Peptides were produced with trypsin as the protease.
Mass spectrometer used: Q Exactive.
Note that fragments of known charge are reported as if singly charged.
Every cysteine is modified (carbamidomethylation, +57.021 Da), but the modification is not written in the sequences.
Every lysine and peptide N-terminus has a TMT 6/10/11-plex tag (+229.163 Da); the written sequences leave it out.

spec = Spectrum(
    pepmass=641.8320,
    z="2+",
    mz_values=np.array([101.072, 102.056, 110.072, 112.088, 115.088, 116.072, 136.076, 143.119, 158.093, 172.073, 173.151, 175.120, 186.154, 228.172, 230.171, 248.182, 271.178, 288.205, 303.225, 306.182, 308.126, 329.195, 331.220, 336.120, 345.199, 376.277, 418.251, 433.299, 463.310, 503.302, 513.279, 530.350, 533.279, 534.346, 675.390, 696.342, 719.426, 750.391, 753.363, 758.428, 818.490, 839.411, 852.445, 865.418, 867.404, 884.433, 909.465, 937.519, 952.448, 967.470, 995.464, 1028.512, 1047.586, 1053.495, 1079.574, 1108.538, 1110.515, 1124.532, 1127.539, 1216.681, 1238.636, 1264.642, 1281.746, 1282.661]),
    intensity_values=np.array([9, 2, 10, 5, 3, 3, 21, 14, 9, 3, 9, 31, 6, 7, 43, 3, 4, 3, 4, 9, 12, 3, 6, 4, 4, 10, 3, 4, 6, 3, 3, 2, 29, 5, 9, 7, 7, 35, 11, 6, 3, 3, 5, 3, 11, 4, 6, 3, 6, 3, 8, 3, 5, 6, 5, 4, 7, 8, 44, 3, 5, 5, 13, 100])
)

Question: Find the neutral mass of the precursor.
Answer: Neutral mass = 2 × (m/z − 1.00728) = 1281.649 Da.

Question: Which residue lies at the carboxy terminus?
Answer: Arginine, R.

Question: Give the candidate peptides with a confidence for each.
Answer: TSDYGNQLR
Confidence in the match: 0.99

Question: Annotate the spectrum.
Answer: 101.072 = imm Q; 112.088 = imm R-NH3; 136.076 = imm Y; 158.093 = y1-NH3; 175.120 = y1; 230.171 = tag ion; 271.178 = y2-NH3; 288.205 = y2; 303.225 = a1; 331.220 = b1; 336.120 = int(DYG); 418.251 = b2; 513.279 = y4-NH3; 533.279 = b3; 696.342 = b4; 750.391 = y6; 753.363 = b5; 839.411 = a6; 865.418 = y7; 867.404 = b6; 952.448 = y8; 967.470 = a7; 995.464 = b7; 1108.538 = b8; 1282.661 = precursor

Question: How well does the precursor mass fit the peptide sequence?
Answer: -1.7 ppm, based on a calculated m/z of 641.8331.